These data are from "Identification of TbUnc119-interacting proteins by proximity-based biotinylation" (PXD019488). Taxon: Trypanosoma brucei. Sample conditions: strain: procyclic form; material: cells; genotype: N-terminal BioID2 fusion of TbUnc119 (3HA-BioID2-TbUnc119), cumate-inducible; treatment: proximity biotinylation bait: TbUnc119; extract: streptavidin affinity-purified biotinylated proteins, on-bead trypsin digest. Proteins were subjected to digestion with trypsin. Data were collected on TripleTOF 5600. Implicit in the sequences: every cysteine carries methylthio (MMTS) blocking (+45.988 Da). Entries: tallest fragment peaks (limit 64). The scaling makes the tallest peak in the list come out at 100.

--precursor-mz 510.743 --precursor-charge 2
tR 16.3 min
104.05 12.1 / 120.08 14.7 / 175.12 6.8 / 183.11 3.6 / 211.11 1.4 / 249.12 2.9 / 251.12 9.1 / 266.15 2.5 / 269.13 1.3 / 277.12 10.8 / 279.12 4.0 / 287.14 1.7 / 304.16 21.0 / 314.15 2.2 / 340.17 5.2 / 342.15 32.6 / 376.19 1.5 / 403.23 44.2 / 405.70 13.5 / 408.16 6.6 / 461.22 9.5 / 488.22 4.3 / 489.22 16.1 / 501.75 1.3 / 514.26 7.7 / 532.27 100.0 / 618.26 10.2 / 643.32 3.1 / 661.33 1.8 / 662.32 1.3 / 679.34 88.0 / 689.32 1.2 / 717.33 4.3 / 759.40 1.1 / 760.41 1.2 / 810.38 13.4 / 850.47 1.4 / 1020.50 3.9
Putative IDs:
#1 [Gln->pyro-Glu]-QVMFEVER (confidence 99%)
Formula: C45H69N11O14S | Monoisotopic mass: 1019.4746 Da | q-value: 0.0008 | Measured neutral mass: 1019.471 Da
Peak labels:
y1 +R 175.12
y2 +E 304.16
y3 +V 403.23
y4 +E 532.27
y5 +F 679.34
y5(2+) 340.17
y6 +M 810.38
y6(2+) 405.70
b2 +[Gln->pyro-Glu]-QV 211.11
b3 +M 342.15
b4 +F 489.22
b5 +E 618.26
b6 +V 717.33
y2-NH3 287.14
y4-H2O 514.26
y5-H2O 661.33
y5-NH3 662.32
a2 183.11
a3 314.15
a4 461.22
int FE-CO 249.12
int MF-CO 251.12
int FE 277.12
int MF 279.12
int FEV 376.19
int MFE 408.16
M immonium 104.05
F immonium 120.08